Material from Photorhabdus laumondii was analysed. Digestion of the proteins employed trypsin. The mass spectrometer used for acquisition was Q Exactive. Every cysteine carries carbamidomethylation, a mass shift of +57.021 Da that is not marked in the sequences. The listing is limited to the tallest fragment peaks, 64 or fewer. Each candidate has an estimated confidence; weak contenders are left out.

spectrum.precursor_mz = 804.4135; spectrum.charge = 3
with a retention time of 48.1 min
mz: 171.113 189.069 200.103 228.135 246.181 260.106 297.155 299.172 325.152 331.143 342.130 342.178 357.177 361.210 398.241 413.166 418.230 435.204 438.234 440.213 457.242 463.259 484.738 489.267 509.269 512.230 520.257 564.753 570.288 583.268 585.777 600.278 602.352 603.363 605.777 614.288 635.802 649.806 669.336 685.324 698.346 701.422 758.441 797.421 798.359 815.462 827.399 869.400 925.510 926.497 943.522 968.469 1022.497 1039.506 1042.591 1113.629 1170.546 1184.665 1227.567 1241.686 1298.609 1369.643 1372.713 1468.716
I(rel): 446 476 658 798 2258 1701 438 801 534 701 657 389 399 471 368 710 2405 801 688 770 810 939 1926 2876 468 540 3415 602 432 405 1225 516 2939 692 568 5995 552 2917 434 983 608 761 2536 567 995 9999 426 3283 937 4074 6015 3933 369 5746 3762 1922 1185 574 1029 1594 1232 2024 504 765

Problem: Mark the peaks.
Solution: internal AV at 171.113, internal MG at 189.069, internal GAA at 200.103, internal VQ at 228.135, y2 at 246.181, internal AMG at 260.106, internal AVQ at 299.172, internal AMGA at 331.143, internal PDE at 342.130, internal VQGG at 342.178, internal LAGD at 357.177, y3 at 361.210, internal PDEA at 413.166, y4 at 418.230, b8^2 at 435.204, b4-17 at 440.213, b4 at 457.242, y10-18^2 at 463.259, b9^2 at 484.738, y5 at 489.267, internal PDEAV at 512.230, b10^2 at 520.257, internal PDEAVA at 583.268, b11^2 at 585.777, y6 at 602.352, y6 iso1 at 603.363, b12-17^2 at 605.777, b12^2 at 614.288, b13^2 at 649.806, b14^2 at 685.324, y7 at 701.422, y8 at 758.441, b7 at 798.359, y9 at 815.462, b17^2 at 827.399, b8 at 869.400, y10-18 at 925.510, y10-17 at 926.497, y10 at 943.522, b9 at 968.469, b10 at 1039.506, y11 at 1042.591, y12 at 1113.629, b11 at 1170.546, y13 at 1184.665, b12 at 1227.567, y14 at 1241.686, b13 at 1298.609, b14 at 1369.643, b15 at 1468.716

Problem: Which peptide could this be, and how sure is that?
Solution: KDVNPDEAVAMGAAVQGGVLAGDVK
Confidence: firm, 99%

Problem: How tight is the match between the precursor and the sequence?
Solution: The deviation from the calculated m/z of 804.4127 is +1.0 ppm.